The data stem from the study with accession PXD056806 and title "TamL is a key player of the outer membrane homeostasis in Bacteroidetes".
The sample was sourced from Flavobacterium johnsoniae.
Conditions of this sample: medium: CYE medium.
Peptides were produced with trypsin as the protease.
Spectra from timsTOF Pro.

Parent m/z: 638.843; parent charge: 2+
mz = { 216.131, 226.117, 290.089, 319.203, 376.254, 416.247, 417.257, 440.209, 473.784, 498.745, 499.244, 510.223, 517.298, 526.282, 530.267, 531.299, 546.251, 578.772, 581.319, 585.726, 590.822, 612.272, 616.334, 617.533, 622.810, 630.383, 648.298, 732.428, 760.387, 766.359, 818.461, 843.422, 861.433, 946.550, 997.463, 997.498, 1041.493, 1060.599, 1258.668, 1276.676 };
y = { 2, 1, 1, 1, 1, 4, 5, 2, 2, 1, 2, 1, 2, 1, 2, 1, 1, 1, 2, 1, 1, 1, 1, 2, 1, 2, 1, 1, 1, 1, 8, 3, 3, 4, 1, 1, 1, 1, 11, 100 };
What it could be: {"DTNKSTLTPTAK": "very high, 99%"}
Formula: C53H93N15O21
Calculated mass: 1275.6670 Da
Intensity explained: 75%
Bond coverage: 10 of 11
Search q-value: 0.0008
From protein: Outer membrane protein OmpA (SAMN05444388_103241, A0A1M5KWV7)
Protein's organism: Flavobacterium johnsoniae
Residues whose order the peaks leave open: A11-K12
Labelled peaks: 319.203 [y3 +TAK] | 416.247 [y4 +P] | 517.298 [y5 +T] | 630.383 [y6 +L] | 818.461 [y8 +ST] | 946.550 [y9 +K] | 473.784 [y9^2] | 1060.599 [y10 +N] | 581.319 [y11^2 +T] | 546.251 [b5] | 760.387 [b7 +TL] | 861.433 [b8 +T] | 530.267 [b10^2 +PT] | 843.422 [b8-H2O] | 1276.676 [precursor]